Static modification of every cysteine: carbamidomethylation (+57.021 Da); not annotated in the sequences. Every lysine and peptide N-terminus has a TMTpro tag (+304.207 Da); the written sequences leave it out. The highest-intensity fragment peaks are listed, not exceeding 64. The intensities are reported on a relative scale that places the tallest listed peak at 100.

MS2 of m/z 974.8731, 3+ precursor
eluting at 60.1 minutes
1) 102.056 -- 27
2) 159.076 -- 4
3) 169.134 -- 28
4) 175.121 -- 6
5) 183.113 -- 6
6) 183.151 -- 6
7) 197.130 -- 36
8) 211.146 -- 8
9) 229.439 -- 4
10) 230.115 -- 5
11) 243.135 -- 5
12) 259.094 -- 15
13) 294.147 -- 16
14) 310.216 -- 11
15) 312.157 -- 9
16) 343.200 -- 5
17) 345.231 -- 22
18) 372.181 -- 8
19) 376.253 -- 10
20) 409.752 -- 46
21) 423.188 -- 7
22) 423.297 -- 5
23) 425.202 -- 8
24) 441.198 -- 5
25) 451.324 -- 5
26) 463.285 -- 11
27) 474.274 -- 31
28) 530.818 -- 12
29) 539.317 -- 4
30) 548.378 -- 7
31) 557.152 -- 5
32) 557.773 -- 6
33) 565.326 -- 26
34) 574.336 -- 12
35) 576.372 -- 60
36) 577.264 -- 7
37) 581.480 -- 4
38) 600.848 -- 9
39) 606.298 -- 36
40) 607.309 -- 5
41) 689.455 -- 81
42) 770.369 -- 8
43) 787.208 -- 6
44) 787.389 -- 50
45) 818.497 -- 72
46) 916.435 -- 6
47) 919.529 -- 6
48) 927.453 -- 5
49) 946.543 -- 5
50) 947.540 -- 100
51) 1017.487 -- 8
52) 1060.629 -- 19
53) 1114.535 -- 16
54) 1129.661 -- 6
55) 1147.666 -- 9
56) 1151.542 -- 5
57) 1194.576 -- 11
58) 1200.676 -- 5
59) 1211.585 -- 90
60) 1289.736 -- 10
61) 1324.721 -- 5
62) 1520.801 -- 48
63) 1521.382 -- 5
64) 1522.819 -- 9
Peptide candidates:
* ASILEEISAALPVLPPTEPLGGCQR (near certain)
PTMs: only the fixed ones
Calculated monoisotopic mass: 2921.5857 Da
Precursor error: +4.0 ppm
Intensity explained: 75%
Cleavages seen: 16 of 24
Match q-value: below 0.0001
Protein: Myosin phosphatase Rho-interacting protein (Mprip, Q5SWZ5)
Species: Mus musculus
Measured neutral mass: 2921.597 Da
Peak labels:
947.540  b6
1211.585  y11
689.455  b4
818.497  b5
576.372  b3
787.389  y7
1520.801  y14
606.298  y11²⁺
197.130  int(PV)
169.134  int(PV-CO)
102.056  immonium E
1060.629  b7
1114.535  y10
259.094  int(EE)
1194.576  y11-NH3
310.216  int(LPV)
463.285  b2
1289.736  b10
376.253  b1
1147.666  b8
425.202  int(PPTE)
211.146  int(LP)
770.369  y7-NH3
1017.487  y9
372.181  int(LEE)
548.378  a3
916.435  y8
175.121  y1
557.773  y10²⁺
183.151  int(LP-CO)
1129.661  b8-H2O
243.135  int(LE)
1200.676  b9-H2O
343.200  int(ISAA)
230.115  int(SAA)
423.297  int(LPVL)
159.076  int(SA)

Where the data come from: Derived from Mus musculus. The sample: material: medial prefrontal cortex. Protein cleavage by trypsin. The instrument used was Orbitrap Fusion Lumos.